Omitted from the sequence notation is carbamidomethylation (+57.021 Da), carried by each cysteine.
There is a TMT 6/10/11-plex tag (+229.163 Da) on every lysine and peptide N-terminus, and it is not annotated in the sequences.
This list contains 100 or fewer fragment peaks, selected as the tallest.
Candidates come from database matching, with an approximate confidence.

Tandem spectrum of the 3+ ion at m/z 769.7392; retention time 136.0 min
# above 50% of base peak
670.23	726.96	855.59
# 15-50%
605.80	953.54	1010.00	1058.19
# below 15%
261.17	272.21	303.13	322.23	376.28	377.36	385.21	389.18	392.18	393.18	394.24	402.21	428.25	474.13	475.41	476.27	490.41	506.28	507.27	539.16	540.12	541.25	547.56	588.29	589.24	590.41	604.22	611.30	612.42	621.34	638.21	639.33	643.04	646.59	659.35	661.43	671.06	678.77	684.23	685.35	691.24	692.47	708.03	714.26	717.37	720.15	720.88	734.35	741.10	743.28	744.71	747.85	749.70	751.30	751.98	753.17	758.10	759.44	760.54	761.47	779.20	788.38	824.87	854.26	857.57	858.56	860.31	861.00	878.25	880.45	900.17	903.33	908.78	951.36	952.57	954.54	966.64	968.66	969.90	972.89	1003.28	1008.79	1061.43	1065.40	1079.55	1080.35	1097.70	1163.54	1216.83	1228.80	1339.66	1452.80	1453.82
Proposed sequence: TVGTEAYQMEIPVAWVQR (99%)
Mods: only the fixed ones | Formula: C101[13C]4H164N25[15N]O30S | Monoisotopic mass: 2306.1932 Da | Backbone bonds with an ion: 8 of 17 | From protein: DNA mismatch repair protein MutS clamp domain-containing protein (PAPYR_8309, A0ABQ8UF42) | Protein positions: 82-99 | Species: Paratrimastix pyriformis | Precursor neutral mass: 2306.196 Da
Annotation: 659.35 y5; 855.59 y7; 428.25 y7 2+; 968.66 y8; 1097.70 y9; 717.37 b5; 788.38 b6; 1079.55 b8; 1339.66 b10; 670.23 b10 2+; 1452.80 b11; 726.96 b11 2+; 953.54 b15 2+; 661.43 b10-H2O 2+; 1058.19 b17-H2O 2+; 540.12 b8 2+ or y9-H2O 2+; 588.29 y4 or b4; 605.80 b9 2+ or y10-H2O 2+; 860.31 y14 2+ or b14 2+; 1080.35 b8 M+1; 1453.82 b11 M+1

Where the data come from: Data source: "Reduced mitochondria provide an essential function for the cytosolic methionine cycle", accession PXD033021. Material from Paratrimastix pyriformis was analysed. The study maps the subcellular proteome of the free-living anaerobic flagellate Paratrimastix pyriformis, which has reduced mitochondria, using LOPIT. Differential centrifugation fractions were TMT-labelled, pooled into one multiplex and split into high-pH reversed-phase fractions, to assign proteins to organelles including those of one-carbon folate metabolism. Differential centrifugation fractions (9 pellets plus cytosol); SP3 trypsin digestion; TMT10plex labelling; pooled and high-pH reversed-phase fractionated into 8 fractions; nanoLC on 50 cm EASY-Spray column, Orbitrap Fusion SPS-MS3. Sample details: material: cells; tmt channels: differential centrifugation subcellular fractions (LOPIT). The digesting enzyme was trypsin. Note that the data were acquired on Orbitrap Fusion with CID fragmentation. Low-resolution MS/MS; allow 0.5 m/z on fragment masses.